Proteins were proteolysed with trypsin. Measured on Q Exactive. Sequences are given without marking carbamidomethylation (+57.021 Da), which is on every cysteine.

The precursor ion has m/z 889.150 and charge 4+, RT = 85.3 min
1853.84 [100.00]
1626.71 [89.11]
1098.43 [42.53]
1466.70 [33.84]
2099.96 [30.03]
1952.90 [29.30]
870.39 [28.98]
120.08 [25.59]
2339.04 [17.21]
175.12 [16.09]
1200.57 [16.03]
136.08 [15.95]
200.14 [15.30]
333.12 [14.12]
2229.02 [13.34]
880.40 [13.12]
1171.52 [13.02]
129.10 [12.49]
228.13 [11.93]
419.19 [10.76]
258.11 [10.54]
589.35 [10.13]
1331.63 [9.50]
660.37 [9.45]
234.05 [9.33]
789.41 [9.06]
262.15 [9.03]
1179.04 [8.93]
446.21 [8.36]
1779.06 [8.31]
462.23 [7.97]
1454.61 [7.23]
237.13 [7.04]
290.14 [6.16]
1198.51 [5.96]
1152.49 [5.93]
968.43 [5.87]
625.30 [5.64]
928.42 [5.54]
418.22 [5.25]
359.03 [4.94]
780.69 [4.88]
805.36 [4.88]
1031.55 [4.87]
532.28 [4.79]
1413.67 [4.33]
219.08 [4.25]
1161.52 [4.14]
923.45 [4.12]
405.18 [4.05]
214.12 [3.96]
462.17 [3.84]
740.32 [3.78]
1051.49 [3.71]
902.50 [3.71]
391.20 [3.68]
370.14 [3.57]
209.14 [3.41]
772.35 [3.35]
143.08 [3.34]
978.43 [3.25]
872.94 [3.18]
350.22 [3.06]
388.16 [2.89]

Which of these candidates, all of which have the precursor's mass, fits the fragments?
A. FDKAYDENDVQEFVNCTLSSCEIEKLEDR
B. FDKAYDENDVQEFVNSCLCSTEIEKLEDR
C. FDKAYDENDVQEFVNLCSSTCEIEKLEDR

The answer is FDKAYDENDVQEFVNLCSSTCEIEKLEDR, option C.

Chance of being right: 99%
Peak identities: imm. F (120.08), imm. Y (136.08), y1 (175.12), int KA (200.14), int VN (214.12), int VQ (228.13), int QE (258.11), y2 (290.14), b3 (391.20), int QEF (405.18), y3 (419.19), b4 (462.23), y4 (532.28), b5 (625.30), y5 (660.37), b6 (740.32), y6 (789.41), y13-17^2 (805.36), y14^2 (870.39), y7 (902.50), y16-17^2 (968.43), y8 (1031.55), b9 (1098.43), y19^2 (1179.04), b12 (1454.61), y12 (1466.70), y13 (1626.71), y15 (1853.84), y16 (1952.90), y17 (2099.96), y18 (2229.02), y19-18 (2339.04)